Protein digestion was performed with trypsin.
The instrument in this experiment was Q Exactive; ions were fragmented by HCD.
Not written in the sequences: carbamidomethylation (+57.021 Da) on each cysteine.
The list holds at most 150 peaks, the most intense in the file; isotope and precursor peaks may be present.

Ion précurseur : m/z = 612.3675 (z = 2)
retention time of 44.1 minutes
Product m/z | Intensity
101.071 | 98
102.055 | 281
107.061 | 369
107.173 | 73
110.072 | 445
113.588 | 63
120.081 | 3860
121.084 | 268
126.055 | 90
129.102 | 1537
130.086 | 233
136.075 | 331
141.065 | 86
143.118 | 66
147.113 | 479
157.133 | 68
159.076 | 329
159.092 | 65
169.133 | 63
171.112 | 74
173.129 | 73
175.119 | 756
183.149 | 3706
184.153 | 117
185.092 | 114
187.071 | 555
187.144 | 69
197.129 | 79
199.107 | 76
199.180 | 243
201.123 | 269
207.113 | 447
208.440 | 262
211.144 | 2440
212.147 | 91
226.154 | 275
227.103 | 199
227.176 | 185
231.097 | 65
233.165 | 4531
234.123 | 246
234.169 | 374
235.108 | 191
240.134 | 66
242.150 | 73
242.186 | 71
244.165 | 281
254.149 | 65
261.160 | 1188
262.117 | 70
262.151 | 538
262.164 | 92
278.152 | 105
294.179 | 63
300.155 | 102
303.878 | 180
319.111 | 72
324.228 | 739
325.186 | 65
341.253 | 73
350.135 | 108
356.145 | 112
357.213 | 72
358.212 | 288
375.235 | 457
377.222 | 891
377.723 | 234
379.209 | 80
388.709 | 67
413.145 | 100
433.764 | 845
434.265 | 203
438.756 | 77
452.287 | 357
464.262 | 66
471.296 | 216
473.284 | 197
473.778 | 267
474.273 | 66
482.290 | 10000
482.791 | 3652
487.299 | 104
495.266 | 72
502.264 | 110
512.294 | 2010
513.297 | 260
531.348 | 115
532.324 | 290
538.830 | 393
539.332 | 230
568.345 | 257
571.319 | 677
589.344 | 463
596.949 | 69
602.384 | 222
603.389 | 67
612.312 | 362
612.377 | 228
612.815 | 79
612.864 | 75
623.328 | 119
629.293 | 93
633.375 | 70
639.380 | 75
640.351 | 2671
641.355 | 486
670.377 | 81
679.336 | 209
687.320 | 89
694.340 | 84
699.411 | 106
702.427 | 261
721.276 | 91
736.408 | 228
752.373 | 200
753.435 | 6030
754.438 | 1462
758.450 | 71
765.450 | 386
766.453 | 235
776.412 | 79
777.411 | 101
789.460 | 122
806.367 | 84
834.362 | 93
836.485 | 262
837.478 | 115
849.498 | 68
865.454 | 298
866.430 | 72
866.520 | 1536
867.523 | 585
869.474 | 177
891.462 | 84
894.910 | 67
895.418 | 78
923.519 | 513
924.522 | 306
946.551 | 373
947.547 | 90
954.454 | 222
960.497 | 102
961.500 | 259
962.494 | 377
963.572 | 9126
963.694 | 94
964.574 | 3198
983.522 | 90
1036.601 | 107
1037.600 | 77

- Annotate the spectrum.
  y1	175.119
y2	262.151
y3	375.235
y4	512.294
y5	640.351
y6	753.435
y6 2+	377.222
y7	866.520
y7 2+	433.764
y8	963.572
y8 2+	482.290
y9 2+	538.830
b2	261.160
b3	358.212
b4	471.296
b7	849.498
y4-NH3	495.266
y5-NH3	623.328
y6-NH3	736.408
y8-NH3	946.551
y8-NH3 2+	473.778
b8-NH3 2+	473.284
a2	233.165
internal-IS-CO	173.129
internal-LP-CO	183.149
internal-IL-CO	199.180
internal-IS	201.123
internal-LP	211.144
internal-IL	227.176
internal-LQ	242.150
internal-LPI	324.228
internal-LQH	379.209
internal-PILQ	452.287
internal-PILQH	589.344
internal-PILQHI	702.427
Imm-Q	101.071
Imm-H	110.072
Imm-F	120.081
Imm-F iso1	121.084
internal-LP-CO iso1	184.153
internal-LP iso1	212.147
a2 iso1	234.169
b2 iso1	262.164
y6 2+ iso1	377.723
y7 2+ iso1	434.265
y8 2+ iso1	482.791
y4 iso1	513.297
y9 2+ iso1	539.332
y5 iso1	641.355
y6 iso1	754.438
y7 iso1	867.523
y8-NH3 iso1	947.547
y8 iso1	964.574

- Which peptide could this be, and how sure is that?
  FLPILQHISR (confidence 99%)